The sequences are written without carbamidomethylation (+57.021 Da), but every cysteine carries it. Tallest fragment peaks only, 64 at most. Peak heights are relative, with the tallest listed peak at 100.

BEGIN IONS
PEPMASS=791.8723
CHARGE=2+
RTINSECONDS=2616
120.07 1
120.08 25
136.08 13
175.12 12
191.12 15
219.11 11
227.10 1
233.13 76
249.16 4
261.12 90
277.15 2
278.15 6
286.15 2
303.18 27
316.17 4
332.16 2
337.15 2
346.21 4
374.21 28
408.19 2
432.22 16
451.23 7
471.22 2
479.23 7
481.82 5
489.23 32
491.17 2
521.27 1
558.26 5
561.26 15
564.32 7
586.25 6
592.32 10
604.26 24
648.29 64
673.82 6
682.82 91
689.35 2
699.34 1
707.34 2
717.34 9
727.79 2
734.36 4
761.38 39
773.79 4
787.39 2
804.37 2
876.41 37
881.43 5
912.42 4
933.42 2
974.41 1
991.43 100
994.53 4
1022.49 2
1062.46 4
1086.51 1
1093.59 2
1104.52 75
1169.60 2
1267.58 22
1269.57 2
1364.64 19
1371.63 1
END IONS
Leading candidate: FAPYIDDLSEEQR, probability 0.99
Modifications: none; Elemental formula: C70H103N17O25; Error: -0.7 ppm; Share of listed intensity explained: 92%; Bond coverage: 11 of 12; Protein: Reticulon-1 (RTN1, Q16799); Protein positions: 260-272; Species: Homo sapiens; Stretches of unproven order: F1-A2
Peak annotations:
175.12	y1+
303.18	y2+
432.22	y3+
561.26	y4+
648.29	y5+
761.38	y6+
876.41	y7+
991.43	y8+
1104.52	y9+
1267.58	y10+
1364.64	y11+
682.82	y11++
219.11	b2+
316.17	b3+
479.23	b4+
592.32	b5+
707.34	b6+
286.15	y2-NH3+
974.41	y8-NH3+
1086.51	y9-H2O+
673.82	y11-H2O++
191.12	a2+
451.23	a4+
564.32	a5+
233.13	int(PY-CO)
249.16	int(YI-CO)
261.12	int(PY)
277.15	int(YI)
332.16	int(APY)
374.21	int(PYI)
489.23	int(PYID)
604.26	int(PYIDD)
717.34	int(PYIDDL)
120.08	imm(F)
136.08	imm(Y)

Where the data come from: Taxon: Homo sapiens. Method used for fragmentation: HCD.